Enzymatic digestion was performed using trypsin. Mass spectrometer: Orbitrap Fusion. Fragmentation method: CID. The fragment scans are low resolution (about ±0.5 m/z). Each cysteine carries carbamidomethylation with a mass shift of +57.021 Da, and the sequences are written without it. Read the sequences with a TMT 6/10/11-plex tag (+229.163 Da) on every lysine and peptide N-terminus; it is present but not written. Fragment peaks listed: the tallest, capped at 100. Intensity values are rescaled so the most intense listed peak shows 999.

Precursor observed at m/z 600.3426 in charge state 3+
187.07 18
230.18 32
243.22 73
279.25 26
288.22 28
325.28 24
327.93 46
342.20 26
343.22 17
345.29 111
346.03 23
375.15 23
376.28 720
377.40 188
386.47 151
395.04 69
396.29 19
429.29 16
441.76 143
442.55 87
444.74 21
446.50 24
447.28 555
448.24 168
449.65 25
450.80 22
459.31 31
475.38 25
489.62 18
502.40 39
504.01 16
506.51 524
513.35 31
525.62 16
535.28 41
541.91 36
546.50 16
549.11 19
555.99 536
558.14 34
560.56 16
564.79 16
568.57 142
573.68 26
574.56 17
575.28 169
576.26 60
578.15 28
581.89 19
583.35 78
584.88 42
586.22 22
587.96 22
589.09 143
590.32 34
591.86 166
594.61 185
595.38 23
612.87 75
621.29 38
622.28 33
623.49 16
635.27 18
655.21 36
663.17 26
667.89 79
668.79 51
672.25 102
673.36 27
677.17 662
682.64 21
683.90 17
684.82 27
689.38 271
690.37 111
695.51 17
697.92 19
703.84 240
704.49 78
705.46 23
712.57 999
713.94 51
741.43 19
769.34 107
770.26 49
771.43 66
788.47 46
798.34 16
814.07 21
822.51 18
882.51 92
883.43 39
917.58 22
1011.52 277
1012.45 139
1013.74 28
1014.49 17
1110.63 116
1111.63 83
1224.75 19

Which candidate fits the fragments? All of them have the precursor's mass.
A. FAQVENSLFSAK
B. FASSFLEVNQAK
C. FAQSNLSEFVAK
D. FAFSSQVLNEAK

The peptide is FASSFLEVNQAK (B).

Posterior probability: 99%
Peak labels:
| m/z | ion |
|---|---|
| 376.28 | y1 |
| 447.28 | y2 |
| 575.28 | y3 |
| 288.22 | y3++ |
| 689.38 | y4 |
| 345.29 | y4++ |
| 788.47 | y5 |
| 917.58 | y6 |
| 459.31 | y6++ |
| 589.09 | y8++ |
| 535.28 | b3 |
| 769.34 | b5 |
| 882.51 | b6 |
| 441.76 | b6++ |
| 1011.52 | b7 |
| 506.51 | b7++ |
| 1110.63 | b8 |
| 555.99 | b8++ |
| 612.87 | b9++ |
| 677.17 | b10++ |
| 712.57 | b11++ |
| 771.43 | y5-NH3 |
| 594.61 | precursor-H2O+++ |
| 377.40 | y1 13C |
| 576.26 | y3 13C |
| 690.37 | y4 13C |
| 770.26 | b5 13C |
| 883.43 | b6 13C |
| 1012.45 | b7 13C |
| 1111.63 | b8 13C |